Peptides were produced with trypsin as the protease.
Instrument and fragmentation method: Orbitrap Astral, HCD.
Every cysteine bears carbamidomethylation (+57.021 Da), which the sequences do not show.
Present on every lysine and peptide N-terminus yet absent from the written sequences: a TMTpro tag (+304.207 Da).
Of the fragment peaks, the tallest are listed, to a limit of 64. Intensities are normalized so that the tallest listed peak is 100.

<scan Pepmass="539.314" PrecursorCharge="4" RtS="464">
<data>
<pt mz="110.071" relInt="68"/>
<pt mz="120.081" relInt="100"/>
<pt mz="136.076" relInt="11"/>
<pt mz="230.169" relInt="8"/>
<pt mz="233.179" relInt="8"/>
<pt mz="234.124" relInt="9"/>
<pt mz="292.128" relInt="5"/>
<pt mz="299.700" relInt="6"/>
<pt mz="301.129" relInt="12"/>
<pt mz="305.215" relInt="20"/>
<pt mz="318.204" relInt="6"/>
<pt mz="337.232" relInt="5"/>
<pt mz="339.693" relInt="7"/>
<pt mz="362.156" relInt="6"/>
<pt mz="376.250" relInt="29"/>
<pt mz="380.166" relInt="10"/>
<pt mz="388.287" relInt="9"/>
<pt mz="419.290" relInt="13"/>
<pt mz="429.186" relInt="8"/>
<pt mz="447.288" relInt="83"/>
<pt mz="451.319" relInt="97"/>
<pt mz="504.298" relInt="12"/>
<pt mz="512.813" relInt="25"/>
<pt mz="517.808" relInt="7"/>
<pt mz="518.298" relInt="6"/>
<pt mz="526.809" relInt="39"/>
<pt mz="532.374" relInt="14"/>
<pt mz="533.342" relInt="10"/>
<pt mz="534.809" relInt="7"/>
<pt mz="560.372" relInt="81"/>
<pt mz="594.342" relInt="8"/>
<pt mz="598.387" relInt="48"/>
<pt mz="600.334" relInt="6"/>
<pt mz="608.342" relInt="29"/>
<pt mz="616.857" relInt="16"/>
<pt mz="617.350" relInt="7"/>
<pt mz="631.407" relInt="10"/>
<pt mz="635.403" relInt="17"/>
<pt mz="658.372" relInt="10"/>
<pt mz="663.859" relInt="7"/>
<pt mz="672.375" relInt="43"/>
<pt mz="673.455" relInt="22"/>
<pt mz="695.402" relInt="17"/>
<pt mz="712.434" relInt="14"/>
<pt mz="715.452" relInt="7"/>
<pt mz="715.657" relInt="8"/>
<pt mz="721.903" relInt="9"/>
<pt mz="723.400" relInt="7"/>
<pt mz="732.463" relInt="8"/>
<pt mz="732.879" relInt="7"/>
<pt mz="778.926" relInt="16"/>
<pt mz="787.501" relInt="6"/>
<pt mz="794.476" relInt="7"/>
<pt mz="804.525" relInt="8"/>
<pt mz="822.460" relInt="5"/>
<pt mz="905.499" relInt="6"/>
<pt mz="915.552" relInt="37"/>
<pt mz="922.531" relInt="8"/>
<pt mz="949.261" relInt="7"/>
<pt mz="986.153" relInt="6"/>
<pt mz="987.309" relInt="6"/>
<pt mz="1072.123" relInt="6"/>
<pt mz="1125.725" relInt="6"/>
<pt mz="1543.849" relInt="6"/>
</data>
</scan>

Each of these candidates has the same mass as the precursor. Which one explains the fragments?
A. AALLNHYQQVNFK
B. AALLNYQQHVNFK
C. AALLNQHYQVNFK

Candidate C.

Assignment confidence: 99%
Explained peaks: y1 +K = 451.319, y2 +F = 598.387, y2^2+ = 299.700, y3 +N = 712.434, b1 +A = 376.250, b2 +A = 447.288, b3 +L = 560.372, b4 +L = 673.455, b5 +N = 787.501, b6 +Q = 915.552, b7^2+ +H = 526.809, b8^2+ +Y = 608.342, b9^2+ +Q = 672.375, b10^2+ +V = 721.903, b11^2+ +N = 778.926, y3-NH3 = 695.402, y4-NH3 = 794.476, y5-NH3 = 922.531, y9-NH3^2+ = 732.879, b7-H2O^2+ = 517.808, b7-NH3^2+ = 518.298, b9-NH3^2+ = 663.859, a2 = 419.290, a3 = 532.374, parent-H2O^4+ = 534.809, internal YQ = 292.128, internal HY = 301.129, internal NQH = 380.166, internal QHY = 429.186, immonium H = 110.071, immonium F = 120.081, immonium Y = 136.076, whole tag = 305.215